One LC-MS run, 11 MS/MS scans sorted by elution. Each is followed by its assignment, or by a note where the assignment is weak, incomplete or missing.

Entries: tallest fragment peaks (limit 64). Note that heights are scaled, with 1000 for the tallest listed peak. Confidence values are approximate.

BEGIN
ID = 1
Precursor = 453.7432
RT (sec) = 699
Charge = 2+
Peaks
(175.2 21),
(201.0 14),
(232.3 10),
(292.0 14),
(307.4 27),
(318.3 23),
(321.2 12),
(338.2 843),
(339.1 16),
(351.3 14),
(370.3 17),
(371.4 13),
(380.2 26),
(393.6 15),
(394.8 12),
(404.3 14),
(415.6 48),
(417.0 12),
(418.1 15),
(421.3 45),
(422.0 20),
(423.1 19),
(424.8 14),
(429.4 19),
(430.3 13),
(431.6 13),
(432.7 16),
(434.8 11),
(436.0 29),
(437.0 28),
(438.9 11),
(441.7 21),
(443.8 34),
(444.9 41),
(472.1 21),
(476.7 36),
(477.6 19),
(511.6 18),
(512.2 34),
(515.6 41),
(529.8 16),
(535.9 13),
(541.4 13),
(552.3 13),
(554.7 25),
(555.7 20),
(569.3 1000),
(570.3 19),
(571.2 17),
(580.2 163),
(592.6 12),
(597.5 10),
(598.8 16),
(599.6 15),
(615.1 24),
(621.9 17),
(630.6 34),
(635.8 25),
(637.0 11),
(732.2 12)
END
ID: RIPSDYR
Assignment confidence: 70%
Also possible: none in contention
Fragment assignments:
ion	m/z
y1	175.2
y2	338.2
precursor-H2O 2+	444.9
b5	569.3
b5 iso1	570.3

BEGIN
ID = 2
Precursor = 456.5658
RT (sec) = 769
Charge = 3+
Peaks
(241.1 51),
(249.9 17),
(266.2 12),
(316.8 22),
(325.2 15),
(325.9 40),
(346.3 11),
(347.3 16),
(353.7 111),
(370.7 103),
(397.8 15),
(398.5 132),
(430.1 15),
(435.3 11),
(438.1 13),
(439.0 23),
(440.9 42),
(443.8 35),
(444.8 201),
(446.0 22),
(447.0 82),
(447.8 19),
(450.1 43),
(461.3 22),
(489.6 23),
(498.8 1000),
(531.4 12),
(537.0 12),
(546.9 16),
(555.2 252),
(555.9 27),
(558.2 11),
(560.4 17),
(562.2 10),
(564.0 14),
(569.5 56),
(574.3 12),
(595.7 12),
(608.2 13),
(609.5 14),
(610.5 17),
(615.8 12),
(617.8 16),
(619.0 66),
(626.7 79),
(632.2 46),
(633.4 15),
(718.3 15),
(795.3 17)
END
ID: EEISNYTGKAQK
Assignment confidence: 99%
Also possible: none in contention
Elemental formula: C58H94N16O22 | Bonds covered: 4 of 11 | From protein: Aldehyde-alcohol dehydrogenase (C8U37_1337, A0A2T5I843)
Fragment assignments:
ion	m/z
b2-H2O	241.1
y6 2+	316.8
y10 3+	370.7
y7 2+	398.5
y9 2+	498.8
b5-H2O or y10 2+	555.2
y6	632.2
y6 iso1	633.4

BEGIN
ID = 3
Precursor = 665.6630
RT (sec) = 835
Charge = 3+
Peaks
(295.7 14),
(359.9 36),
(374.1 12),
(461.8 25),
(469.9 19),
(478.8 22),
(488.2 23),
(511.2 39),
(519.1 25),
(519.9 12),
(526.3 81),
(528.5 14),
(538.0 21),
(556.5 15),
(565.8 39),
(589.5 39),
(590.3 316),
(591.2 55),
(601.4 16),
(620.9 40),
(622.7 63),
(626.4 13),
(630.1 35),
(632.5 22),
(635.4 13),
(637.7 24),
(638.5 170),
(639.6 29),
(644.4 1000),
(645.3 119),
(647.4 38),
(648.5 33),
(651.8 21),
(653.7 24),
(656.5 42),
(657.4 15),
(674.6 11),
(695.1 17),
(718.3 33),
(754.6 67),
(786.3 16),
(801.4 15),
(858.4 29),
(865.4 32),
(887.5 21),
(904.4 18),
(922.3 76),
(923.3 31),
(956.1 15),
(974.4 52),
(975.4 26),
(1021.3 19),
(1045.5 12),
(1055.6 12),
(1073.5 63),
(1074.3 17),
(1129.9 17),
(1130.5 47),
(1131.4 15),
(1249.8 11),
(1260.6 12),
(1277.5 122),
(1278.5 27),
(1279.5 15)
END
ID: ETTRPSNTSVGFKPNM[Oxidation]GR
Assignment confidence: 90%
Also possible: none in contention
Elemental formula: C82H135N27O29S | Bonds covered: 6 of 17 | From protein: DNA-directed DNA polymerase (C8U37_11627, A0A2T5IFR8)
Fragment assignments:
ion	m/z
y8 2+	461.8
b4	488.2
y9 2+	511.2
b11 2+	565.8
y5	590.3
y5 iso1	591.2
y6	718.3
y14 2+	754.6
y7	865.4
y8	922.3
y8 iso1	923.3
b9	974.4
b9 iso1	975.4
b10	1073.5
b10 iso1	1074.3
b11	1130.5
b11 iso1	1131.4
b12	1277.5
b12 iso1	1278.5

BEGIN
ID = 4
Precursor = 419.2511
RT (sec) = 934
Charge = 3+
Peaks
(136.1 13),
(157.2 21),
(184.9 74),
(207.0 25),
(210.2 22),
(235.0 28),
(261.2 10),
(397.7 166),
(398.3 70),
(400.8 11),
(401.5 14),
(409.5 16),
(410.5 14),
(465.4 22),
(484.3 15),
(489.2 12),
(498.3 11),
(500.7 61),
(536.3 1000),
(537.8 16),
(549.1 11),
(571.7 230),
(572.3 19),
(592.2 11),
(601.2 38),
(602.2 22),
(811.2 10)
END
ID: LAAAQVAIKENK
Assignment confidence: 99%
Also possible: none in contention
Elemental formula: C55H98N16O17 | Bonds covered: 5 of 11 | From protein: Pyruvate, phosphate dikinase (C8U37_10580, A0A2T5IMY6)
Fragment assignments:
ion	m/z
a2	157.2
b2	184.9
y6 3+	235.0
y8 2+	465.4
y9 2+	500.7
y10 2+	536.3
y11 2+	571.7

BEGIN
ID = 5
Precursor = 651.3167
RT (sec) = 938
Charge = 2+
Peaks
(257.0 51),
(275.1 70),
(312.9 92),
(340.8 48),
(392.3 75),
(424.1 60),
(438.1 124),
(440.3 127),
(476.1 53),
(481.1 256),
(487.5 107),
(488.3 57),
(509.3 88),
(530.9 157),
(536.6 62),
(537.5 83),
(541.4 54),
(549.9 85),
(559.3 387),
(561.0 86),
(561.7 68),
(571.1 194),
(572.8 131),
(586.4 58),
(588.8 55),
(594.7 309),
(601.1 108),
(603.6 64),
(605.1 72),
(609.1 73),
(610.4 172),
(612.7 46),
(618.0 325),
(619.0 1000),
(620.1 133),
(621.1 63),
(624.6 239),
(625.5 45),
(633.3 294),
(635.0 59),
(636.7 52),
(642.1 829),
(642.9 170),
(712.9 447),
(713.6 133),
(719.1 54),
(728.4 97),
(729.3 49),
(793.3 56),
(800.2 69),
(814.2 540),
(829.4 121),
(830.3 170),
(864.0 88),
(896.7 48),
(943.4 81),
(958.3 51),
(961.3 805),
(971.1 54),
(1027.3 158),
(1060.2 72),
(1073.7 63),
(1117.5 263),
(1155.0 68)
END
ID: LAGVM[Oxidation]TGM[Oxidation]AYQK
Assignment confidence: 99%
Also possible: none in contention
Elemental formula: C55H92N14O18S2 | Bonds covered: 9 of 11 | From protein: Phenylalanine--tRNA ligase beta subunit (pheT, A0A2T5IKM8)
Fragment assignments:
ion	m/z
y2-H2O	257.0
y2	275.1
y3	438.1
y8 2+	481.1
y4	509.3
y9 2+	530.9
y10 2+	559.3
b6-H2O	571.1
y11 2+	594.7
precursor-H2O 2+	642.1
y6	712.9
b8	793.3
y7	814.2
b9	864.0
y8-H2O	943.4
y8	961.3
b10	1027.3
y9	1060.2
y10	1117.5

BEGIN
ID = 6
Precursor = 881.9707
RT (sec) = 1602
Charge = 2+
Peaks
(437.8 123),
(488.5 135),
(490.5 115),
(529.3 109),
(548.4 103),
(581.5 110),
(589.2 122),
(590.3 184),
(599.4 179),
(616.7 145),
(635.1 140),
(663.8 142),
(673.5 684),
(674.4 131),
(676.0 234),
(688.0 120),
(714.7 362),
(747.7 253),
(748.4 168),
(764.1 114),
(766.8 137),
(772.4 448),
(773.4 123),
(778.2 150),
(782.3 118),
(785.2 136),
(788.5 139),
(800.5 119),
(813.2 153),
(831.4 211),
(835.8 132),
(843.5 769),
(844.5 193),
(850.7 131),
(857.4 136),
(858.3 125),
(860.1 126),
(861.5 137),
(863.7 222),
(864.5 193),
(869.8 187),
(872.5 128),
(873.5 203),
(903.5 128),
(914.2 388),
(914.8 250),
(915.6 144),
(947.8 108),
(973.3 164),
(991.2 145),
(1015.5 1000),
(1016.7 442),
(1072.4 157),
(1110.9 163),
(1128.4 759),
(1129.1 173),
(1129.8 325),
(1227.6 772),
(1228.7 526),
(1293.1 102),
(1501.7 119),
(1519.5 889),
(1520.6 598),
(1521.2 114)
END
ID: YGDTVVLTAAVGSREPK
Assignment confidence: 99%
Also possible: none in contention
Elemental formula: C77H127N21O26 | Bonds covered: 9 of 16 | From protein: Polyribonucleotide nucleotidyltransferase (pnp, A0A2T5IRH4)
Fragment assignments:
ion	m/z
y4	529.3
y5-NH3	599.4
b6	635.1
y6	673.5
y6 iso1	674.4
y14 2+	714.7
b7	748.4
y7	772.4
y7 iso1	773.4
b8-H2O	831.4
y8	843.5
y8 iso1	844.5
y9	914.2
y10	1015.5
y10 iso1	1016.7
b11-H2O	1072.4
y11	1128.4
y12	1227.6
y12 iso1	1228.7
b15-H2O	1501.7

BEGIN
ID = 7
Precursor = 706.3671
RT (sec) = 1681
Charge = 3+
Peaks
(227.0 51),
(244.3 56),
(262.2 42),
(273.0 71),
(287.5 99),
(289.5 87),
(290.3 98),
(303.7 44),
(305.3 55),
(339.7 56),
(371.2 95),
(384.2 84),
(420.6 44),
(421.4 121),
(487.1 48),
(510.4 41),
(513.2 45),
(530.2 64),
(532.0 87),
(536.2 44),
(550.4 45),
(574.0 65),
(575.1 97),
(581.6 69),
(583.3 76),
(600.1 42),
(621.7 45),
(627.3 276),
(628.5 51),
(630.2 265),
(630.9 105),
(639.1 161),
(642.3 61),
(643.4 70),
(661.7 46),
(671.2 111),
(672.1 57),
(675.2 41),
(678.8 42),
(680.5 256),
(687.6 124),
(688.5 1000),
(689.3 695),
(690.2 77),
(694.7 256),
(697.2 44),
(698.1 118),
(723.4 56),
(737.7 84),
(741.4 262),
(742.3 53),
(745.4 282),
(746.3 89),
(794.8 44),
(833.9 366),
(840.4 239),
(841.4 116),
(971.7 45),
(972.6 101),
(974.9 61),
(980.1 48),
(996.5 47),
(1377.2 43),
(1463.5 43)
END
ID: DVLGNHANQAGSLVNPNQLR
Assignment confidence: 90%
Also possible: none in contention
Elemental formula: C88H145N31O30 | Bonds covered: 3 of 19 | From protein: Alanine--tRNA ligase (alaS, A0A2T5IR94)
Fragment assignments:
ion	m/z
y6 2+	371.2
y4-NH3	513.2
y5	627.3
b13-H2O 2+	630.2
b13 2+	639.1
b14 2+	688.5
y6-H2O	723.4
y6	741.4
y6 iso1	742.3
y7	840.4
y7 iso1	841.4

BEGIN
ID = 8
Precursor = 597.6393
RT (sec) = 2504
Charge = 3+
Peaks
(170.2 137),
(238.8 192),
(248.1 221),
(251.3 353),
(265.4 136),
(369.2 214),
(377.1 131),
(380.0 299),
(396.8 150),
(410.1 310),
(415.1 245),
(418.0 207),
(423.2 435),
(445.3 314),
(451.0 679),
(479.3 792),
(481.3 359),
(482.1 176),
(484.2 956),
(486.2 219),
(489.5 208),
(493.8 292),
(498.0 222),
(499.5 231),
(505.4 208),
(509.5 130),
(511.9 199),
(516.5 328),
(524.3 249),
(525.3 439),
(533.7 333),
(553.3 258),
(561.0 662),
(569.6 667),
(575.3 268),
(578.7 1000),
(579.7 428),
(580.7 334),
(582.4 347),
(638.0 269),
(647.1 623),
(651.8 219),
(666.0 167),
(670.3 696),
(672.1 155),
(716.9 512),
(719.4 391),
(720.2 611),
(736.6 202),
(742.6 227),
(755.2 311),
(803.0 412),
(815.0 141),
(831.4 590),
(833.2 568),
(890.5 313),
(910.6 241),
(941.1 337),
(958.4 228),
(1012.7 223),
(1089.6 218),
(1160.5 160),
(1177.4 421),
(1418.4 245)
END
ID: DAMENGVLAGYPLVDVK
Assignment confidence: 90%
Also possible: none in contention
Elemental formula: C79H127N19O26S | Bonds covered: 6 of 16 | From protein: Elongation factor G (fusA, A0A2T5IP98)
Fragment assignments:
ion	m/z
b9 2+	451.0
y9 2+	481.3
b5 or b11 2+	561.0
b13 2+	666.0
y6	670.3
y15 2+	803.0
y7	833.2
y8	890.5
b10	958.4

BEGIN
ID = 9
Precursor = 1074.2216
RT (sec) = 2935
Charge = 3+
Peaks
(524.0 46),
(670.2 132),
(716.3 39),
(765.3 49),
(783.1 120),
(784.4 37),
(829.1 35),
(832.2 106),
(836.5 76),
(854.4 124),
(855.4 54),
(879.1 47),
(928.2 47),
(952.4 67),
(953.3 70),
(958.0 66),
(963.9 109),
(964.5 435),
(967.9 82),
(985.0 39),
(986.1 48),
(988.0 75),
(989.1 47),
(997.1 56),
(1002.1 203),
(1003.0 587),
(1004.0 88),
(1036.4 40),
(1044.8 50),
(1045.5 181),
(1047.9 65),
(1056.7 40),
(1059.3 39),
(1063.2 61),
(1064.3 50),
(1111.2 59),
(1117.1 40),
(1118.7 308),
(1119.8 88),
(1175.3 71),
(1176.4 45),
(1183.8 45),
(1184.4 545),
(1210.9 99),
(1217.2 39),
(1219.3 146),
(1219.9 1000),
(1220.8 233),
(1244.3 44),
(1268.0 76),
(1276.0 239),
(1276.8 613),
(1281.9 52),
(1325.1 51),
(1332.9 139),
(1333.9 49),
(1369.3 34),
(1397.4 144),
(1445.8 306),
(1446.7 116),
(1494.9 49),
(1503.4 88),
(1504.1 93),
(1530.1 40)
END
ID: DTNPELLAMFNAGLANLKENGKYQAIQEK
Assignment confidence: 99%
Also possible: none in contention
Elemental formula: C141H226N38O46S | Bonds covered: 13 of 28 | From protein: Amino acid ABC transporter substrate-binding protein (PAAT family) /amino acid ABC transporter membrane protein (PAAT family) (C8U37_12315, A0A2T5IBW2)
Fragment assignments:
ion	m/z
b6	670.2
y6	716.3
b7-H2O	765.3
b7	783.1
y14 2+	832.2
b8	854.4
b8 iso1	855.4
y17 2+	952.4
y26 3+	964.5
y18 2+	988.0
y27 3+	1002.1
y19 2+	1045.5
y20 2+	1118.7
y21 2+	1184.4
y22-H2O 2+ or y22-NH3 2+	1210.9
y22 2+	1219.9
y23 2+	1276.0
y24 2+	1332.9
y25 2+	1397.4
y26 2+	1445.8

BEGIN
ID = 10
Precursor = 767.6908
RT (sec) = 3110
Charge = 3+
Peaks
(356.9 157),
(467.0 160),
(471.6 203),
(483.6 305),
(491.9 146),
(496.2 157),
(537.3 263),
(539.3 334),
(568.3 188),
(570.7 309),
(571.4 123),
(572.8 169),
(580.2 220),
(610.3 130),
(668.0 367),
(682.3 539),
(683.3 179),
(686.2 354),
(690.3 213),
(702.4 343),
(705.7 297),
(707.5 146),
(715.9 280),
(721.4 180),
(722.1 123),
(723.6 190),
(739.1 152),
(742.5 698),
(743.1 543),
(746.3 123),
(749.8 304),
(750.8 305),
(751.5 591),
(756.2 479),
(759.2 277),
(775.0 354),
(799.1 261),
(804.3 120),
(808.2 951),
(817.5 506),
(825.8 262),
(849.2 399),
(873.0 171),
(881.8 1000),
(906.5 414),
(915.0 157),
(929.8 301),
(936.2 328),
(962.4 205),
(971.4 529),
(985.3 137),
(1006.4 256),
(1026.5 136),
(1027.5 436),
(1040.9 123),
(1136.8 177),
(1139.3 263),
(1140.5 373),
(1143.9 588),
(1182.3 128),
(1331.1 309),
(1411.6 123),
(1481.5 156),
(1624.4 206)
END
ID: MVEEGQQAEAAWTALFNDYK
Assignment confidence: 90%
Also possible: none in contention
Elemental formula: C102H149N25O34S | Bonds covered: 6 of 19 | From protein: Transketolase (C8U37_12017, A0A2T5ID67)
Fragment assignments:
ion	m/z
b10 2+	537.3
y4	539.3
b11 2+	572.8
y5	686.2
b13-H2O 2+	707.5
b14-H2O 2+	743.1
y13 2+	750.8
y6 or b15-H2O 2+	799.1
b15 2+	808.2
b16-H2O 2+	873.0
b16 2+	881.8
b17-H2O 2+	929.8
y17-H2O 2+	962.4
y8	971.4
b9-NH3	985.3

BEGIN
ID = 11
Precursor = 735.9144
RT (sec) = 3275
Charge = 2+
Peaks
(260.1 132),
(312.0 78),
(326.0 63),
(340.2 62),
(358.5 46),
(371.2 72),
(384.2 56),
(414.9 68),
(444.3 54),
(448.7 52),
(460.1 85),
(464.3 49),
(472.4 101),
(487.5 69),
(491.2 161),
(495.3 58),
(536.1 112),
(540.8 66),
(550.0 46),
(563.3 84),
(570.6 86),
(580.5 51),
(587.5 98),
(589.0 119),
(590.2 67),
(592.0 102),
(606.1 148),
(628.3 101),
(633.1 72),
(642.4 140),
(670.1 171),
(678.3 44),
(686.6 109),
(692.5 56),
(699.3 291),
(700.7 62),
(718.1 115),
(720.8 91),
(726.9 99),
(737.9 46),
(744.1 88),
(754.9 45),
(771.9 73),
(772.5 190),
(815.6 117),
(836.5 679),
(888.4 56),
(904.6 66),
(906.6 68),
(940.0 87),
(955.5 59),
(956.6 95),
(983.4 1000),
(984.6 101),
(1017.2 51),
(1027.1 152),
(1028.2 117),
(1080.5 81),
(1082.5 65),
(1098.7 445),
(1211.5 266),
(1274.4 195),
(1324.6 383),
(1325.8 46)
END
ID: MGAEVFHALAAILK
Assignment confidence: 99%
Also possible: none in contention
Elemental formula: C68H111N17O17S | Bonds covered: 9 of 13 | From protein: Enolase (eno, A0A2T5IN80)
Fragment assignments:
ion	m/z
y2 or b3	260.1
y4	444.3
a5	460.1
y11 2+ or b12 2+	606.1
y6	628.3
y7	699.3
precursor-H2O 2+	726.9
y8	836.5
b9	956.6
y9	983.4
b11-H2O	1080.5
y10	1082.5
b11	1098.7
b12 or y11	1211.5
b13	1324.6

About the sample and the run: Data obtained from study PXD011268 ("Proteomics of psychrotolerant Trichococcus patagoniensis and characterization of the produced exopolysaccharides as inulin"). Biological source: Trichococcus patagoniensis. The sample: strain: DSM 18806T; material: cells; treatment: growth at 30 °C; extract: French press lysate, in-gel tryptic digest; fraction: gel slice a. enzyme=trypsin. Fragmentation: CID; instrument: LTQ Orbitrap. Fragment masses are of low resolution, good to about 0.5 m/z.